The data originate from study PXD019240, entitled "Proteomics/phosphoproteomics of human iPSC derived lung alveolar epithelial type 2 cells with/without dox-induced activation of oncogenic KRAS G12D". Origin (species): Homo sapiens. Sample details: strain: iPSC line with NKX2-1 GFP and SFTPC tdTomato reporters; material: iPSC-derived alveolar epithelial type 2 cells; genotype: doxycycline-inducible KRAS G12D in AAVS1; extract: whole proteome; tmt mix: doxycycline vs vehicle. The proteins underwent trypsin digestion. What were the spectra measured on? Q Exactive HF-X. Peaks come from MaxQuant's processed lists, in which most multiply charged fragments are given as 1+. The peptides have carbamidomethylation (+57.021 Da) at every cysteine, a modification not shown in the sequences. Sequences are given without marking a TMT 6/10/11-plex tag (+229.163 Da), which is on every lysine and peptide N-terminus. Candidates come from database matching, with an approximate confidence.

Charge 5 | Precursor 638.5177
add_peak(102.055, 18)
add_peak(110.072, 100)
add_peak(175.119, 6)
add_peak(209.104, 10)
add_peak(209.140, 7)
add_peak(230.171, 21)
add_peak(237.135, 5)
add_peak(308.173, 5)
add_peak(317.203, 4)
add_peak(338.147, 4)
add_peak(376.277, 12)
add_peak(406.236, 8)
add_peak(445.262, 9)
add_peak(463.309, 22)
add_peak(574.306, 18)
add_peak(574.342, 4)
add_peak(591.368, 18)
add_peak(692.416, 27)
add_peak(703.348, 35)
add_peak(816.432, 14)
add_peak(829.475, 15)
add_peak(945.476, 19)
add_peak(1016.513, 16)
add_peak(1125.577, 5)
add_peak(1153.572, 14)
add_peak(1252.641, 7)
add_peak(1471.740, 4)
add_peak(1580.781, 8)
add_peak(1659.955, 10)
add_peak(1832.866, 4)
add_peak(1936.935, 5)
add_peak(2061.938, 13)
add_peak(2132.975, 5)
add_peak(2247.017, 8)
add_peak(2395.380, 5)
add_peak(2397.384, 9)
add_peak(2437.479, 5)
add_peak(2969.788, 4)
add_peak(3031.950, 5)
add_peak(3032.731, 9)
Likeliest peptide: SQEELEAHVVNDHDNDANIHTQSK (prob. 0.99)
Modified residues: only the fixed ones
Molecular formula: C127[13C]8H212N38[15N]2O49
Calculated mass: 3187.5536 Da
Matched intensity: 90%
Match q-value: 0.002
Measured neutral mass: 3187.552 Da
Identified fragments:
| m/z | ion |
|---|---|
| 102.055 | E immonium |
| 110.072 | H immonium |
| 209.104 | internal-AH |
| 209.140 | internal-HV-CO |
| 230.171 | tag ion |
| 237.135 | internal-HV |
| 308.173 | internal-AHV |
| 317.203 | b1+ |
| 338.147 | internal-EAH |
| 376.277 | y1+ |
| 406.236 | y5-H2O++ |
| 445.262 | b2+ |
| 463.309 | y2+ |
| 574.306 | b3+ |
| 574.342 | y3-NH3+ |
| 591.368 | y3+ |
| 692.416 | y4+ |
| 703.348 | b4+ |
| 816.432 | b5+ |
| 829.475 | y5+ |
| 945.476 | b6+ |
| 1016.513 | b7+ |
| 1125.577 | a8+ |
| 1153.572 | b8+ |
| 1252.641 | b9+ |
| 1471.740 | y11+ |
| 1580.781 | b12+ |
| 1832.866 | b14+ |
| 1936.935 | y15+ |
| 2061.938 | b16+ |
| 2132.975 | b17+ |
| 2247.017 | b18+ |